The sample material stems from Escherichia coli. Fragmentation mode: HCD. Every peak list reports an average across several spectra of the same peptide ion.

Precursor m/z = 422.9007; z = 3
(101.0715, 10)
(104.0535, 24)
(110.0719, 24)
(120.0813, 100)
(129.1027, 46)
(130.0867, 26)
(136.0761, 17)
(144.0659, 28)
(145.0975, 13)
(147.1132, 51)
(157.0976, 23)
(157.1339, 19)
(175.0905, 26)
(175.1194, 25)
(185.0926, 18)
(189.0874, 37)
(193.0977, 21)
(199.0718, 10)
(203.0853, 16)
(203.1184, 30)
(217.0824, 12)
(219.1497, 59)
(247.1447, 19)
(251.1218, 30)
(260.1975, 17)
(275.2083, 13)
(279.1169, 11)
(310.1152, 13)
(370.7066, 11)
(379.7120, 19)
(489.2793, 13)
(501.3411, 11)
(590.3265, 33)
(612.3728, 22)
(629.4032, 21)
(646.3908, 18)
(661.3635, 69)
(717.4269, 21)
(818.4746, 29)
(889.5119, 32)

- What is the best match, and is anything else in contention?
  1. VFMATANGTVKK: very high

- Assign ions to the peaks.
  y1 at 147.1132 | y2 at 275.2083 | y6 at 646.3908 | y7 at 717.4269 | y8 at 818.4746 | y9 at 889.5119 | b2 at 247.1447 | y1-H2O at 129.1027 | y1-NH3 at 130.0867 | a2 at 219.1497 | imm M at 104.0535 | imm F at 120.0813

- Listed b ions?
  b2.